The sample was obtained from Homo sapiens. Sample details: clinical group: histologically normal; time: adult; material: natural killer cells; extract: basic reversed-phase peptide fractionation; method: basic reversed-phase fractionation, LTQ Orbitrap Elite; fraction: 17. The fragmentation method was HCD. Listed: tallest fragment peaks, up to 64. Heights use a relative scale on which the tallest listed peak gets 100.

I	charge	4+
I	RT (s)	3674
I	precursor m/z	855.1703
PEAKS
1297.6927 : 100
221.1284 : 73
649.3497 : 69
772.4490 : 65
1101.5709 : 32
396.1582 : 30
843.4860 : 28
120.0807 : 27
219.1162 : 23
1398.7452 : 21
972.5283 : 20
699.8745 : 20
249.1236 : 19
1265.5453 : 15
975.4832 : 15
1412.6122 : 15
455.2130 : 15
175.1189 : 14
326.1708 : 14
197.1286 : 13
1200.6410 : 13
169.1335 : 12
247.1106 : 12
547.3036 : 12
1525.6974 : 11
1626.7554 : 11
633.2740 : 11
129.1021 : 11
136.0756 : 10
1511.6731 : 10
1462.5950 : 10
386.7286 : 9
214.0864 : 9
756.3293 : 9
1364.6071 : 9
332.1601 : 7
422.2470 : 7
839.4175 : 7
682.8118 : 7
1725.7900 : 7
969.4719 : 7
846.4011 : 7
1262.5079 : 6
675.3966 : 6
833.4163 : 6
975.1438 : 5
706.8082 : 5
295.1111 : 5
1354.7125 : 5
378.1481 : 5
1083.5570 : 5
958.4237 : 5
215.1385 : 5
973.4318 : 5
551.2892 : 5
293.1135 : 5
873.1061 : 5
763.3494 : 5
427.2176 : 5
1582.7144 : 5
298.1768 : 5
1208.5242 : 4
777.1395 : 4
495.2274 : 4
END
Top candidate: TFM[+15.9949]VGSYGPRPEEYEFLTPVEEAPKGMLAR - very likely
Monoisotopic mass: 3416.6421 Da
Error: +2.9 ppm
Explained intensity: 78%
Protein match: Rho GDP-dissociation inhibitor 2 (ARHGDIB, P52566)
Residues: 140-169
Organism: Homo sapiens
Measured neutral mass: 3416.652 Da
Peak labels:
120.08,F immonium
136.08,Y immonium
169.13,PV-CO internal
175.12,y1+
197.13,PV internal
215.14,LT internal
219.12,M[+15.9949]V-CO internal
221.13,a2+
247.11,M[+15.9949]V internal
249.12,b2+
293.11,EY internal
295.11,FM[+15.9949] internal
298.18,TPV internal
326.17,PVE internal
332.16,b3-CH4SO+
378.15,b3-H2O+
386.73,y7++
396.16,b3+
422.25,y8++
427.22,TPVE internal
455.21,PVEE internal
495.23,b4+
547.30,y5+
551.29,y10++
649.35,y12++
675.40,y6+
699.87,y13++
772.45,y7+
843.49,y8+
972.53,y9+
975.14,y26+++
975.48,y26+++ 13C
1083.56,y10-H2O+
1101.57,y10+
1200.64,y11+
1297.69,y12+
1398.75,y13+